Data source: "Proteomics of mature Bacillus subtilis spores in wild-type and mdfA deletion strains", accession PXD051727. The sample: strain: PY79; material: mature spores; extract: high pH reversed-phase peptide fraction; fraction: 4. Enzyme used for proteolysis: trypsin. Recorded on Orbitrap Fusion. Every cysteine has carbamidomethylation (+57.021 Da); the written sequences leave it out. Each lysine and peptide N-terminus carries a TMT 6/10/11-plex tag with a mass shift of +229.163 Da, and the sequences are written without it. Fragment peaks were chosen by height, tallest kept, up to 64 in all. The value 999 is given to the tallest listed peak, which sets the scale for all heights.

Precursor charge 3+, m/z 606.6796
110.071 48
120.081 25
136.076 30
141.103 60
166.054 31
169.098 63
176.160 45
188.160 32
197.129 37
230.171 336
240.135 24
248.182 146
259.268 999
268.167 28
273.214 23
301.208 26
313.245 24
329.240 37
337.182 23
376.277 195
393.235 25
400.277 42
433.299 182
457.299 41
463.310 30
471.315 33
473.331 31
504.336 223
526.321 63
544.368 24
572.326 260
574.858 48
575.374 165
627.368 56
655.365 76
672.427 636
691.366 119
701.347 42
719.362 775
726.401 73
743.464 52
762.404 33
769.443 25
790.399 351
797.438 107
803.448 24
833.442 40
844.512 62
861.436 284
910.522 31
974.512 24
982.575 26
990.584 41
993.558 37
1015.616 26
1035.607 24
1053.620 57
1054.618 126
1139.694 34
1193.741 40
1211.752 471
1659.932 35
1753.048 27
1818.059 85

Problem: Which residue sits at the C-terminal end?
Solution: The residue is lysine (K).

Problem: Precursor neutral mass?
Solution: 1817.017 Da, where the mass equals 3 times (m/z − 1.00728).

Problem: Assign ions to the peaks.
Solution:
376.277: y1+
433.299: y2+
504.336: y3+
575.374: y4+
672.427: y5+
743.464: y6+
844.512: y7+
329.240: b1+
400.277: b2+
457.299: b3+
572.326: b4+
719.362: b5+
790.399: b6+
861.436: b7+
655.365: b5-CH4SO+
701.347: b5-H2O+
726.401: b6-CH4SO+
797.438: b7-CH4SO+
910.522: b8-CH4SO+
691.366: a5+
762.404: a6+
833.442: a7+
141.103: internal AP-CO
169.098: internal AP
240.135: internal APA
230.171: intact tag

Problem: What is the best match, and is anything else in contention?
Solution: VAGDM(ox)AAITAPAAGK, confident

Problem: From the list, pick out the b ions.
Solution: b1, b2, b3, b4, b5, b6 and b7.

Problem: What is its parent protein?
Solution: Putative efflux system component YhbJ (yhbJ, O31593), residues 53 to 67.